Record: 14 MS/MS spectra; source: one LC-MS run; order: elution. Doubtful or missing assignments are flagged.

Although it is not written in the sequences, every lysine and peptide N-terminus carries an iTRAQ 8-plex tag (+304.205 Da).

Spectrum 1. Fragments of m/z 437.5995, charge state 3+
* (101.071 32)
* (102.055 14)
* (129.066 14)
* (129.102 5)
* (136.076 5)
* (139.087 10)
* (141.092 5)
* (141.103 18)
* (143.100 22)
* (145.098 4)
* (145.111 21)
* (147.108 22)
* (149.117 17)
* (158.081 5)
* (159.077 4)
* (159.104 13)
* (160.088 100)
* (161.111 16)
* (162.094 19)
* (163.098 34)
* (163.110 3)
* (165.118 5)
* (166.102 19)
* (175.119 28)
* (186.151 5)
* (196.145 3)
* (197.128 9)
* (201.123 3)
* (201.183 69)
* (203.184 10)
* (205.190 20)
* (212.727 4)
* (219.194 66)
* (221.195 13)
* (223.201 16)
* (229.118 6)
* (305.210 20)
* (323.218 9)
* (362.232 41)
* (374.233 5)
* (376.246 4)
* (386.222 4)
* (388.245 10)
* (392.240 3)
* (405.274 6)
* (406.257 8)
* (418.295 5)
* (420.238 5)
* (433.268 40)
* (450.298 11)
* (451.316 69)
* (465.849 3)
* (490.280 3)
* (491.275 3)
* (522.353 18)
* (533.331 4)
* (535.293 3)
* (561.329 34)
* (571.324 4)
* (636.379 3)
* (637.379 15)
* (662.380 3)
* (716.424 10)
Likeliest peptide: GAQIDAK (85%); another sequence or form (15%)
Precursor neutral mass: 1309.777 Da
Labelled peaks:
mz,ion
451.316,y1+
362.232,b1+
433.268,b2+
561.329,b3+
101.071,immonium Q
305.210,tag ion
522.353,y2+
637.379,y3+
405.274,a2+
533.331,a3+

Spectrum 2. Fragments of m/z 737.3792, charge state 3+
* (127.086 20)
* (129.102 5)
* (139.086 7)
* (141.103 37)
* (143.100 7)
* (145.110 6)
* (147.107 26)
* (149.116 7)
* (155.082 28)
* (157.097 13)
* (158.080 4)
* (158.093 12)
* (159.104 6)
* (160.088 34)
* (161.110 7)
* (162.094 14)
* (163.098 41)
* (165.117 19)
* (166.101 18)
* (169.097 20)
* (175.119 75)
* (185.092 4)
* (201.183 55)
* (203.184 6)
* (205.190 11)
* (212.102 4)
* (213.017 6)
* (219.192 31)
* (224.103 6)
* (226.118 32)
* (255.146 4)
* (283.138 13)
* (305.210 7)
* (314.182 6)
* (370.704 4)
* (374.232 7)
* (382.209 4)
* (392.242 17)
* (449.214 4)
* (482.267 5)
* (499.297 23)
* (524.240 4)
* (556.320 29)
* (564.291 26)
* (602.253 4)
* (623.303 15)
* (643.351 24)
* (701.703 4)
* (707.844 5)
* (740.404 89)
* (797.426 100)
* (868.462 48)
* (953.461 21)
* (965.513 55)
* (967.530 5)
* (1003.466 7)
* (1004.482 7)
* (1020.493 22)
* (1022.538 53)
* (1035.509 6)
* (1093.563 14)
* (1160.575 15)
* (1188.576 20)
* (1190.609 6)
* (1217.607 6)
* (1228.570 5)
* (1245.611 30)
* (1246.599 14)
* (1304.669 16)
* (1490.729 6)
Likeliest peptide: unidentified
Precursor neutral mass: 2209.116 Da

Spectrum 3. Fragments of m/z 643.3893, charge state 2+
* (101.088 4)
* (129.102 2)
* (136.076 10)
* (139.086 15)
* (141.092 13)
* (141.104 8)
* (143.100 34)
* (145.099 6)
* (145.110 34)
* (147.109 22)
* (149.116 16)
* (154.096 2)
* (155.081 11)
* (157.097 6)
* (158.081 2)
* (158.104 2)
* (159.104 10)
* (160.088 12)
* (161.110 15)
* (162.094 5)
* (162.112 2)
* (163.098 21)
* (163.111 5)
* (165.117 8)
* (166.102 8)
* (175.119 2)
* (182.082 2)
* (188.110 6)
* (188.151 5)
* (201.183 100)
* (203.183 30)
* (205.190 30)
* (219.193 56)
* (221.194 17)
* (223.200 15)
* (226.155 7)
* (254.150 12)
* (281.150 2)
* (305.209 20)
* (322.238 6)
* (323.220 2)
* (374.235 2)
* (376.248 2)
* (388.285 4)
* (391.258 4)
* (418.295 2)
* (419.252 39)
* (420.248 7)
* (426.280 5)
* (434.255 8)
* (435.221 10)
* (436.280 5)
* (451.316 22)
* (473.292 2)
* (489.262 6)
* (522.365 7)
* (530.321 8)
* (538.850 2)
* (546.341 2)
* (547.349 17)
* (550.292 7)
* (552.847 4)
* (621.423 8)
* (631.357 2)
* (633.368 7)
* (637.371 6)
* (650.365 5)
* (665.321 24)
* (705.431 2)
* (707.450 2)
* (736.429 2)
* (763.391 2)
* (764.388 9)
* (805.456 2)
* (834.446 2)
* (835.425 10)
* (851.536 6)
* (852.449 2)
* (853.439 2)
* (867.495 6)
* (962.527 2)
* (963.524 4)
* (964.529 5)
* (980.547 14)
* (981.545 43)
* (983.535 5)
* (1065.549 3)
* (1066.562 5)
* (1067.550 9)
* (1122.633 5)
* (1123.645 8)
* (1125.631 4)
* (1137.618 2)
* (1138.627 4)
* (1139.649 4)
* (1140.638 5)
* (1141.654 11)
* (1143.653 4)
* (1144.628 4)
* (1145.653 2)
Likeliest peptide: unknown
Precursor neutral mass: 1284.764 Da

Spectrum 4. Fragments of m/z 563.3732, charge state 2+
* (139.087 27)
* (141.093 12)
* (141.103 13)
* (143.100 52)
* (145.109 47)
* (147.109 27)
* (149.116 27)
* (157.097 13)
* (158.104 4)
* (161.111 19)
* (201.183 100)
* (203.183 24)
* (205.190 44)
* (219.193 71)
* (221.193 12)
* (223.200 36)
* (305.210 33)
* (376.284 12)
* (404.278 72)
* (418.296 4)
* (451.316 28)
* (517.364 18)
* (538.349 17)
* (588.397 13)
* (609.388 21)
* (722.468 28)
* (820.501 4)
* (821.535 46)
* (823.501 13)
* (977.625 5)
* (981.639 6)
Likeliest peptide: unidentified
Precursor neutral mass: 1124.732 Da

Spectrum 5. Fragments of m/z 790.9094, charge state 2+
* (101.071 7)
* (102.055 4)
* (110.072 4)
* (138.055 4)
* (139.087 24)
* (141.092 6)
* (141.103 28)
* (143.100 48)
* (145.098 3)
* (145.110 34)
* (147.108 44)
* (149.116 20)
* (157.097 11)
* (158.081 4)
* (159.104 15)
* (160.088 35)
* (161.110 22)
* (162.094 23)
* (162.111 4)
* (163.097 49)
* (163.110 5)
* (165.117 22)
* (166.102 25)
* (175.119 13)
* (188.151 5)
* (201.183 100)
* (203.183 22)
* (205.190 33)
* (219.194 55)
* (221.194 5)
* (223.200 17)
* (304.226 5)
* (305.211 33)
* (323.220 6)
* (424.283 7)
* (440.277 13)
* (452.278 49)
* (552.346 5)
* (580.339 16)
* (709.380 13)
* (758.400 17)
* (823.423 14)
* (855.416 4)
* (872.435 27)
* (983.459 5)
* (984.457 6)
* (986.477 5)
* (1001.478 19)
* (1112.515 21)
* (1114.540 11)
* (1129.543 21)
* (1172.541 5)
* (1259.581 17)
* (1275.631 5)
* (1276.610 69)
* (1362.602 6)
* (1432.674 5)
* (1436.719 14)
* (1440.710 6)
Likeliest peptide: no confident match
Precursor neutral mass: 1579.804 Da

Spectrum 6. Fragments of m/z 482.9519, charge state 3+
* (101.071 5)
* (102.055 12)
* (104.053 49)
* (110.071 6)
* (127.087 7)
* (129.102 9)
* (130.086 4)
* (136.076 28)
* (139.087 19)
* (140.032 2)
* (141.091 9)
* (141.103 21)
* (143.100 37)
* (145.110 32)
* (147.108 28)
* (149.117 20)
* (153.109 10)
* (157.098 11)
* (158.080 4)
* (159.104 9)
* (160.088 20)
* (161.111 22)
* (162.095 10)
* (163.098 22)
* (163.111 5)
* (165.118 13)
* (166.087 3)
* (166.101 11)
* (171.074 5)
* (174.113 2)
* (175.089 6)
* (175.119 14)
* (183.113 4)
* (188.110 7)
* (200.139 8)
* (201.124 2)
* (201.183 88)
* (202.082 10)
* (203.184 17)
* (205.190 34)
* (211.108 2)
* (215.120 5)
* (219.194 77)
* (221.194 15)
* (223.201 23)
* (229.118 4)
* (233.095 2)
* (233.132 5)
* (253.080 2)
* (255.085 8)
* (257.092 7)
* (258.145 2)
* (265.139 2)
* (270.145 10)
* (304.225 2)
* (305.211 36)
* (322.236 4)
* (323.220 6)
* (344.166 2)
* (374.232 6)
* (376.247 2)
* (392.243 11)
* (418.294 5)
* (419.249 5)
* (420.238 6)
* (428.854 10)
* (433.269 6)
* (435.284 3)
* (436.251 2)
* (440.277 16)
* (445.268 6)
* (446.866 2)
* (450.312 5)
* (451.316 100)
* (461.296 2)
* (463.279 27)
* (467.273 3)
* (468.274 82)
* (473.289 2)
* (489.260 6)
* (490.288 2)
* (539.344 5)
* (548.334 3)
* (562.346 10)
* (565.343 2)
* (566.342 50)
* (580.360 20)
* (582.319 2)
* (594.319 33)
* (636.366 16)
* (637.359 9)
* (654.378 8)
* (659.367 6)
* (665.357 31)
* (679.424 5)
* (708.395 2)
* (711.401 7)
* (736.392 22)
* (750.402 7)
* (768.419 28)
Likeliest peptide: YVSNIDK (30%); YNTLAEK (25%); another sequence or form (45%)
The evidence is split between these peptides.
Precursor neutral mass: 1445.834 Da
Labelled peaks (best match):
mz,ion
451.316,y1+
468.274,b1+
566.342,y2+
305.211,tag ion
768.419,b4+
136.076,immonium Y
440.277,a1+
636.366,b3-H2O+
654.378,b3+
750.402,b4-H2O+
679.424,y3+
539.344,a2+
548.334,y2-H2O+
490.288,y6++

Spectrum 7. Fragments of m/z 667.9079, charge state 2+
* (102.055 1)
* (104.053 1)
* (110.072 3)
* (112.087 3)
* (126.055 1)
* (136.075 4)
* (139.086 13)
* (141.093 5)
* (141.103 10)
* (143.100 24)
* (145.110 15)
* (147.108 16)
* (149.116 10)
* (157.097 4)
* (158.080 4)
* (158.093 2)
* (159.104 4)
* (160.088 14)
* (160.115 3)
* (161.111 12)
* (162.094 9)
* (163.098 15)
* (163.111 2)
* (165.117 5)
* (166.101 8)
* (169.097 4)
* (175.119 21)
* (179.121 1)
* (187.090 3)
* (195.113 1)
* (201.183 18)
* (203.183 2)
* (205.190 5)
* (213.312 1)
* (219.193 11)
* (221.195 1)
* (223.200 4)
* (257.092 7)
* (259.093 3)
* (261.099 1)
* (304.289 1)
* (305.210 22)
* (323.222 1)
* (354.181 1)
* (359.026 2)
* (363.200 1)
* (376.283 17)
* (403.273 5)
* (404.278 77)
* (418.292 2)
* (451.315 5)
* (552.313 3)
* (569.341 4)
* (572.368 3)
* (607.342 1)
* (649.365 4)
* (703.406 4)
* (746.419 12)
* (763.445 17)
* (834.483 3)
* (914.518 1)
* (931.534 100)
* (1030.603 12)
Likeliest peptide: no confident match
Precursor neutral mass: 1333.801 Da

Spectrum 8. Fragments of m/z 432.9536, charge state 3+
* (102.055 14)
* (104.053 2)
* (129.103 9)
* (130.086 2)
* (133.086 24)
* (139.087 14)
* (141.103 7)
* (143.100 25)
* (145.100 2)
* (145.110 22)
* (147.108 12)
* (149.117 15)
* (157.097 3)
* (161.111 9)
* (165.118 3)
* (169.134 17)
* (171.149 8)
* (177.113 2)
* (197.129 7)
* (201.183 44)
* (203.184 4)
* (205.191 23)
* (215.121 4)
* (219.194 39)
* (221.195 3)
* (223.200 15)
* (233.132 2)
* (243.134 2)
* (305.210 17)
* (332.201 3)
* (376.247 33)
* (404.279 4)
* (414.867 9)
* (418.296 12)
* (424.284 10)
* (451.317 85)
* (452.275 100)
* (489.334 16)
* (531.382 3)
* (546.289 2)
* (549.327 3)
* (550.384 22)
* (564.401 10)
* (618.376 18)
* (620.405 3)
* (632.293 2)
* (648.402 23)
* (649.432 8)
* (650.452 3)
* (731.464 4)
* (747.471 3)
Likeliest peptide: unknown
Precursor neutral mass: 1295.839 Da

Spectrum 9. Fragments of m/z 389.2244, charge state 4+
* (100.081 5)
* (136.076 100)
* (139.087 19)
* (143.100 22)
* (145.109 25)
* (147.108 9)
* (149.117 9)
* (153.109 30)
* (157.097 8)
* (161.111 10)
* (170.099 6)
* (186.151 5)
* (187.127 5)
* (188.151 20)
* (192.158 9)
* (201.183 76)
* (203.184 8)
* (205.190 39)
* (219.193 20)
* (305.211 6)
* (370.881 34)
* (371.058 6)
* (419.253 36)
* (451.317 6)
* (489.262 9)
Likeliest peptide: not identified
Precursor neutral mass: 1552.868 Da

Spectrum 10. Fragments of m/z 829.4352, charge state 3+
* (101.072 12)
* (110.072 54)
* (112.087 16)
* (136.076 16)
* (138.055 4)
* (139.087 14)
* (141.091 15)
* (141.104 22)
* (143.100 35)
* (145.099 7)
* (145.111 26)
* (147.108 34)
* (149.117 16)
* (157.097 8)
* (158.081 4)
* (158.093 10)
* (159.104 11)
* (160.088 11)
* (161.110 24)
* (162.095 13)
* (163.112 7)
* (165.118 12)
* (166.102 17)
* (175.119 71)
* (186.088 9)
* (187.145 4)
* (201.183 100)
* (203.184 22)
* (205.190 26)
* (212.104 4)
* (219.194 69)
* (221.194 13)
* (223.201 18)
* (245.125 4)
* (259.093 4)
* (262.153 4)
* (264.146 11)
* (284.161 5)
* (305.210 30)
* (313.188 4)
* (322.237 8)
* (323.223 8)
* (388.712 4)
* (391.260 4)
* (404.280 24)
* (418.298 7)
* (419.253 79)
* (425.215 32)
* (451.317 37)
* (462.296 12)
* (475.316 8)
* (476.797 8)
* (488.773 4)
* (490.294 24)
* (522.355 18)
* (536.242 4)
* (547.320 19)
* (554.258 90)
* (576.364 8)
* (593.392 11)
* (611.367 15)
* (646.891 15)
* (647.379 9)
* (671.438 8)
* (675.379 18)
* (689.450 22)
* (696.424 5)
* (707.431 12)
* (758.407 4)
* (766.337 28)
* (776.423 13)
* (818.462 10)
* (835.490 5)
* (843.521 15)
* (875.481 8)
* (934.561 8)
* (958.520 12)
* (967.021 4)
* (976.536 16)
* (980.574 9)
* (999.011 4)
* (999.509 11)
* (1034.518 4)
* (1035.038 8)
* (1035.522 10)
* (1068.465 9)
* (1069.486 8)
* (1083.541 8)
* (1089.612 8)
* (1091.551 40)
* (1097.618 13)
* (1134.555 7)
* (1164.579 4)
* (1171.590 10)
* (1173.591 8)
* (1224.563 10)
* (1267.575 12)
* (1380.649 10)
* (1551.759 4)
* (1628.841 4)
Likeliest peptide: no confident match
Precursor neutral mass: 2485.284 Da
Seems to contain ions of: VATLPGHIQAVYVQNAAK (3+, m/z 830.15): y1+ 451.317, b2+ 475.316, y2+ 522.355, b3+ 576.364, y3+ 593.392, b4+ 689.450, y4+ 707.431, y5+ 835.490, b6+ 843.521, y6+ 934.561

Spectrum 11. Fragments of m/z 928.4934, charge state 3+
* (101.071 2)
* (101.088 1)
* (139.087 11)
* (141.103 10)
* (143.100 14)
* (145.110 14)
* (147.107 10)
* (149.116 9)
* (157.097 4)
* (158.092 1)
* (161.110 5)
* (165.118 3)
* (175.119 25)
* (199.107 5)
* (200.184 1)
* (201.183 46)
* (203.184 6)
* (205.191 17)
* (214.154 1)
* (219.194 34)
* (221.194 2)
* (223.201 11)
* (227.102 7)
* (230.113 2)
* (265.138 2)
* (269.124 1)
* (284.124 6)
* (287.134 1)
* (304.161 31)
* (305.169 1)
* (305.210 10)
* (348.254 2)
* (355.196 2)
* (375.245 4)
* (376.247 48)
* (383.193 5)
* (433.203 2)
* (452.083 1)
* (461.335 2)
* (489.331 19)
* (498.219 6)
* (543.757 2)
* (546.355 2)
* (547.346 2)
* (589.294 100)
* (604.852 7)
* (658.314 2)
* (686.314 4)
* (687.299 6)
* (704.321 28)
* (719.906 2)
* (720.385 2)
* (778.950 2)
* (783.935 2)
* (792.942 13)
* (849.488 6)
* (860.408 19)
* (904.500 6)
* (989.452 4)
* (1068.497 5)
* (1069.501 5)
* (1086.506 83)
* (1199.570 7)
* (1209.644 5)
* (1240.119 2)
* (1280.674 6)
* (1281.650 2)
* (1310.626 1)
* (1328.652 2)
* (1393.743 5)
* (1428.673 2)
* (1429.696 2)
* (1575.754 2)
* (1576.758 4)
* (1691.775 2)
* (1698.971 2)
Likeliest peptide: no confident match
Precursor neutral mass: 2782.458 Da

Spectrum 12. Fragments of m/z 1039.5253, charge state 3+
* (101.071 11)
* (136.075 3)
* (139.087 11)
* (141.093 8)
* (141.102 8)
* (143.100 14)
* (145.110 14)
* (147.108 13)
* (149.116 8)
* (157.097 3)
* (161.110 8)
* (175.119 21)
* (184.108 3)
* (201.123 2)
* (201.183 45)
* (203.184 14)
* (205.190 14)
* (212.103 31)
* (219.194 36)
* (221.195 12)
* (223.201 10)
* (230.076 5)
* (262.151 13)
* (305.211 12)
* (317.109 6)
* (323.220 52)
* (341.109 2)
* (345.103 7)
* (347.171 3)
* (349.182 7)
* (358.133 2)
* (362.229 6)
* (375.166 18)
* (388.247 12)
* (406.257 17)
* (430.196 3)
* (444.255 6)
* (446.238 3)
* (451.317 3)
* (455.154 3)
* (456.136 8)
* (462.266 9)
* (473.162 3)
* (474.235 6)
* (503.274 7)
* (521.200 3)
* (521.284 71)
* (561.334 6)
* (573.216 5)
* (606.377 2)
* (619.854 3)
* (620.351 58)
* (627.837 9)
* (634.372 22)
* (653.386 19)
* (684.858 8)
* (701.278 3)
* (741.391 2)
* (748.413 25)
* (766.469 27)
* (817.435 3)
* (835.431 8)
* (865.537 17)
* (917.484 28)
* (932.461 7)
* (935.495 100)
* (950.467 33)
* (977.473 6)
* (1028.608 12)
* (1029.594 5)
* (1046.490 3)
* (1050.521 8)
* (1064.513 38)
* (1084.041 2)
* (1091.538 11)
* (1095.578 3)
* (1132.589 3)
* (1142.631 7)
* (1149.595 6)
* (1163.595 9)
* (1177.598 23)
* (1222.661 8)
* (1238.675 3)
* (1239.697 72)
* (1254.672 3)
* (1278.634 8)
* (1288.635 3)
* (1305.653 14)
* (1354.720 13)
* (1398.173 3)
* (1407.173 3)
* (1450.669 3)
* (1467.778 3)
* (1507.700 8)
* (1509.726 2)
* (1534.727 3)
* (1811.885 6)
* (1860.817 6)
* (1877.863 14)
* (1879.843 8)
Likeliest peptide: no peptide assigned
Precursor neutral mass: 3115.554 Da

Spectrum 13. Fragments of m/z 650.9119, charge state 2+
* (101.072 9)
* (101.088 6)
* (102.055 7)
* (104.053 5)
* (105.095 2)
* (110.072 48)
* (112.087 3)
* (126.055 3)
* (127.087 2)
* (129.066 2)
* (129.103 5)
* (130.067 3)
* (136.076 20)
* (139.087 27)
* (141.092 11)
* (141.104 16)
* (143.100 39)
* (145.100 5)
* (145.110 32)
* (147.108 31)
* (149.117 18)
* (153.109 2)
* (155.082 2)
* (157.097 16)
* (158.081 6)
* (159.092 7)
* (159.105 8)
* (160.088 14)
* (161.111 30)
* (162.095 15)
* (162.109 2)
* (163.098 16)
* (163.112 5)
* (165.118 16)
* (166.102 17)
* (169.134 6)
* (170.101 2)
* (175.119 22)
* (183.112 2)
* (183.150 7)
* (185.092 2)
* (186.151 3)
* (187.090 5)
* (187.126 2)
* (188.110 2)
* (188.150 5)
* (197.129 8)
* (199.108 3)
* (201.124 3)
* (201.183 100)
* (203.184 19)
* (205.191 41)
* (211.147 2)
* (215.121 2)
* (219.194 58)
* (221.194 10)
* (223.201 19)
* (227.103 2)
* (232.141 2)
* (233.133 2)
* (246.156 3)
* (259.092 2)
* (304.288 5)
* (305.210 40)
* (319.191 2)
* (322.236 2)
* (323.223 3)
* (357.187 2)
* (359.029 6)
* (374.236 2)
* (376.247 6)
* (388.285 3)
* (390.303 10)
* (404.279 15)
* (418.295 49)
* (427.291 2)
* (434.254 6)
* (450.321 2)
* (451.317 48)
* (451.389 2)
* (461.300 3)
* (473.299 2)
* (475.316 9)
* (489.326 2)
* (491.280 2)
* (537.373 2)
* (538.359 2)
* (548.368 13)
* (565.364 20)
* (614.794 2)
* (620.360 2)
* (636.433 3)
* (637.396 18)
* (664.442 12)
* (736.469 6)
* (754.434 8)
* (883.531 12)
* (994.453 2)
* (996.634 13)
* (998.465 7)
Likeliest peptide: no confident match
Precursor neutral mass: 1299.809 Da

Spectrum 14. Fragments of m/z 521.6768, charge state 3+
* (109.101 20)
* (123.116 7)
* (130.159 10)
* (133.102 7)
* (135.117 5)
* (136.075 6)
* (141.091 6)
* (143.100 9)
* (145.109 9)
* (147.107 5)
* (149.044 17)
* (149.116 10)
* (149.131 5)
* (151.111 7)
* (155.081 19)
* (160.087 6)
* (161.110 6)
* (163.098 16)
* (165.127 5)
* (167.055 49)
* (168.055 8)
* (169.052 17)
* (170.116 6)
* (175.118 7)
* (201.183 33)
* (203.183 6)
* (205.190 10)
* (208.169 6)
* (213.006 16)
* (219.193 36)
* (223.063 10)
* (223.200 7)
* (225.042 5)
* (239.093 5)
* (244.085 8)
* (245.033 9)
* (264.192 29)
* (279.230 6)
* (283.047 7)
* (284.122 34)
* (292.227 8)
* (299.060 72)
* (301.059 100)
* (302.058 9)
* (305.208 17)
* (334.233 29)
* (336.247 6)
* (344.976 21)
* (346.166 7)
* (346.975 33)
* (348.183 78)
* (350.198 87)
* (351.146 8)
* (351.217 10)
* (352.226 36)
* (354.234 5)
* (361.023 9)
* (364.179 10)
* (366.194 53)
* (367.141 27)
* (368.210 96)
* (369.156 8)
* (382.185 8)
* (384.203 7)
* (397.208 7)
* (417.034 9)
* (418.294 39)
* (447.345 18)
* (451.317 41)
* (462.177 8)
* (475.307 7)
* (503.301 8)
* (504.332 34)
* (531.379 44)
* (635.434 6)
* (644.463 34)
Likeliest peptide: not identified
Precursor neutral mass: 1562.009 Da

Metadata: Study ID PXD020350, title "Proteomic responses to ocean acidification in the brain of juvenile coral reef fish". The origin of the sample is Acanthochromis polyacanthus. Sample conditions: material: whole brain; time: juvenile, 5 weeks old; extract: protein, tryptic peptides, SCX fractionated; mixed channels: control and elevated CO2 (short-term, long-term, inter-generational) for sensitive and tolerant parental phenotypes. Digested with trypsin. Which instrument? Q Exactive HF.